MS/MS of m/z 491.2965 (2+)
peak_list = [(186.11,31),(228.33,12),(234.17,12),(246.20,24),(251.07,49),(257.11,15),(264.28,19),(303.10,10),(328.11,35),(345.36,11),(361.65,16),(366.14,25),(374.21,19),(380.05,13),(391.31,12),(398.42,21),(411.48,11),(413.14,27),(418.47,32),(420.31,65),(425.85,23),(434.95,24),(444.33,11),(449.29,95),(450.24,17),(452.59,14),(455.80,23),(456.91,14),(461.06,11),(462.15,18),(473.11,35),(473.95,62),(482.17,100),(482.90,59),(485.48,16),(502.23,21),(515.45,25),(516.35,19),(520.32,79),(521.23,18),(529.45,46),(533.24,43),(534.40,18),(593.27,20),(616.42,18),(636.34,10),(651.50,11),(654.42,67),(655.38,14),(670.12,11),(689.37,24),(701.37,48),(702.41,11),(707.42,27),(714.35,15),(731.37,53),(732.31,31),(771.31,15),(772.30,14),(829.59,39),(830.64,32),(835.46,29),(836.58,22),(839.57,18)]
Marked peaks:
b2+	251.07
b3+	366.14
y3+	374.21
y7++	434.95
b4-H2O+	462.15
precursor-H2O++	482.17
y4+	502.23
y5+	616.42
b6-H2O+	689.37
b6+	707.42
y6-NH3+	714.35
y6+	731.37
y6+ 13C	732.31
b7+	835.46
Candidate peptides: {"IHDNKVKK": "secure, 99%"}
Modifications: none; Elemental formula: C43H76N14O12; Error: +1.8 ppm; Bonds covered: 7 of 7; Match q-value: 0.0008; Precursor neutral mass: 980.578 Da; Residues whose order the peaks leave open: none

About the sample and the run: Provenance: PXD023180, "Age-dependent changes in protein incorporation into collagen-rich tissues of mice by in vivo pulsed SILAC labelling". Source organism: Mus musculus. Bone/cartilage: DTT/IAA, 4 M GuHCl, trypsin; plasma and cryomilled skin: urea/SDS extraction, methanol/chloroform precipitation, trypsin; C18 SPE. Nano-LC (50 cm EASY-Spray, 60 min gradient) on Orbitrap Fusion Lumos or Q Exactive HF. The sample: treatment: pulsed SILAC heavy lysine diet. Digestion of the proteins employed trypsin. Tandem mass spectra were obtained by CID. Fragments were measured at unit resolution, so match them within 0.5 m/z.